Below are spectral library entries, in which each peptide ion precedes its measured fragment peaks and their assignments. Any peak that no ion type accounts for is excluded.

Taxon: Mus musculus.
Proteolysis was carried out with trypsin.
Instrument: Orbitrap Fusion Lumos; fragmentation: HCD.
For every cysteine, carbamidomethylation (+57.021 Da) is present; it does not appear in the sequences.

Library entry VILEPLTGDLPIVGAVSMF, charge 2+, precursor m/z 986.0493
185.164 | 325 a2
213.159 | 486 b2
228.133 | 166 int. VGA
297.125 | 273 y2
326.242 | 358 b3
367.234 | 202 int. PIVG
384.156 | 115 y3
455.286 | 647 b4
484.240 | 307 int. PLTGD
597.324 | 383 int. PLTGDL
766.473 | 138 b7
920.510 | 141 b9-H2O
938.516 | 194 b9
1051.605 | 1000 b10
1261.748 | 291 b12
Certainty: 0.99

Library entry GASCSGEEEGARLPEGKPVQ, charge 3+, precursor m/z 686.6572
129.065 | 205 b2
133.043 | 139 imm. C(cam)
147.076 | 238 y1
216.097 | 163 b3
343.197 | 553 y3
576.330 | 200 y11++
705.375 | 426 y13++
754.413 | 213 y7
769.880 | 125 y14++
798.406 | 796 y15++
833.415 | 126 y16-NH3++
841.923 | 1000 y16++
921.939 | 267 y17++
965.463 | 215 y18++
965.959 | 373 y18++ isotope
Certainty: 0.99

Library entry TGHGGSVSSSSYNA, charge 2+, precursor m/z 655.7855
136.075 | 1000 imm. Y
187.070 | 326 y2-NH3
204.097 | 547 y2
296.134 | 167 b3
350.136 | 107 y3-NH3
365.144 | 84 int. SYN
385.674 | 95 b9++
463.706 | 127 b11-H2O++
497.209 | 120 b6
578.267 | 222 b7-H2O
596.281 | 298 b7
665.304 | 180 b8-H2O
683.315 | 218 b8
752.336 | 181 b9-H2O
770.351 | 123 b9
839.371 | 197 b10-H2O
857.367 | 168 b10
926.399 | 685 b11-H2O
944.415 | 207 b11
1089.456 | 196 b12-H2O
Certainty: 0.99

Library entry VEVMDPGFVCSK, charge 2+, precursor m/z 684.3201
120.081 | 24 imm. F
129.101 | 56 y1-H2O
147.112 | 42 y1
201.122 | 347 a2
203.120 | 75 int. VM-CO
229.117 | 696 b2
231.115 | 45 int. VM
234.145 | 28 y2
247.073 | 40 int. MD
302.149 | 28 int. PGF
328.186 | 199 b3
346.143 | 110 int. VMD
394.175 | 179 y3
397.697 | 58 y7++
401.216 | 33 int. PGFV
455.210 | 21 y8++
475.184 | 24 int. EVMD
493.244 | 99 y4
561.248 | 39 int. PGFVC
574.256 | 20 b5
640.311 | 33 y5
697.337 | 66 y6
776.368 | 29 y7-H2O
794.388 | 1000 y7
909.414 | 187 y8
1040.456 | 141 y9
1139.523 | 149 y10
Certainty: 0.99